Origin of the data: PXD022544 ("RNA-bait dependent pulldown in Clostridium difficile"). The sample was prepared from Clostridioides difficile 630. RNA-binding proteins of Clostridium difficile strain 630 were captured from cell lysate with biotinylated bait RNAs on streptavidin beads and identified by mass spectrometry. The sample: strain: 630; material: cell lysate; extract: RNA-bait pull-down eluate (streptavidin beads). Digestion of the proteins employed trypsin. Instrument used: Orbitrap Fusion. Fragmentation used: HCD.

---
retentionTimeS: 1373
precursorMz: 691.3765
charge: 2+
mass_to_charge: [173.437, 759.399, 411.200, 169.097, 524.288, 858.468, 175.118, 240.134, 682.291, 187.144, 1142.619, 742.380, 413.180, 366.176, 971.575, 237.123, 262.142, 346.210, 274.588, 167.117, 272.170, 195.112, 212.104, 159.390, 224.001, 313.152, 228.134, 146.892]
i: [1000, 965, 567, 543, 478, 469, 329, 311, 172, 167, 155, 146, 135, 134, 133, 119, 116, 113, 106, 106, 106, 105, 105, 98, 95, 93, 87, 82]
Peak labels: 346.210 = y4, 759.399 = y8, 858.468 = y9 +V, 1142.619 = y12 +GNI, 169.097 = b2 +[Delta:H(2)C(2)]-AA, 240.134 = b3 +A, 411.200 = b5 +GN, 524.288 = b6 +I, 742.380 = y8-NH3, 212.104 = PN internal, 228.134 = NI internal, 313.152 = PNT internal
Putative IDs:
* [Delta:H(2)C(2)]-AAAGNIVPNTTGAAK	tentative
Observed mass: 1380.738 Da